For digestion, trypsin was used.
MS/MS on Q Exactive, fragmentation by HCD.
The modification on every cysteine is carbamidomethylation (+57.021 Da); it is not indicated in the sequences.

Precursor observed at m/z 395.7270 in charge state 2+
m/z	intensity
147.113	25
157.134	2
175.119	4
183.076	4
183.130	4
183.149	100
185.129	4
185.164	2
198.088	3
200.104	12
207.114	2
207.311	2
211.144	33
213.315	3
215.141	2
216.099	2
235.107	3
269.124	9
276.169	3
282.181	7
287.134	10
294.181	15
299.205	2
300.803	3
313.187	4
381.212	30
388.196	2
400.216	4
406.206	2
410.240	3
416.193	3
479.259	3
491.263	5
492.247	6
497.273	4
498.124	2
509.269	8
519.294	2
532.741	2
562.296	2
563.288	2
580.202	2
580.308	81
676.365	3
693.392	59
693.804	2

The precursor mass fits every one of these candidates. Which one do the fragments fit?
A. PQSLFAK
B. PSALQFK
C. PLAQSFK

PLAQSFK, choice C.

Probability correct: 99%
Ion assignments: 147.113 [y1], 294.181 [y2], 381.212 [y3], 509.269 [y4], 580.308 [y5], 693.392 [y6], 211.144 [b2], 282.181 [b3], 410.240 [b4], 497.273 [b5], 276.169 [y2-H2O], 491.263 [y4-H2O], 492.247 [y4-NH3], 562.296 [y5-H2O], 676.365 [y6-NH3], 479.259 [b5-H2O], 183.149 [a2], 157.134 [int LA-CO], 185.129 [int LA], 198.088 [int QS-H2O], 200.104 [int AQ], 207.114 [int SF-CO], 216.099 [int QS], 235.107 [int SF], 269.124 [int AQS-H2O], 287.134 [int AQS], 313.187 [int LAQ], 400.216 [int LAQS]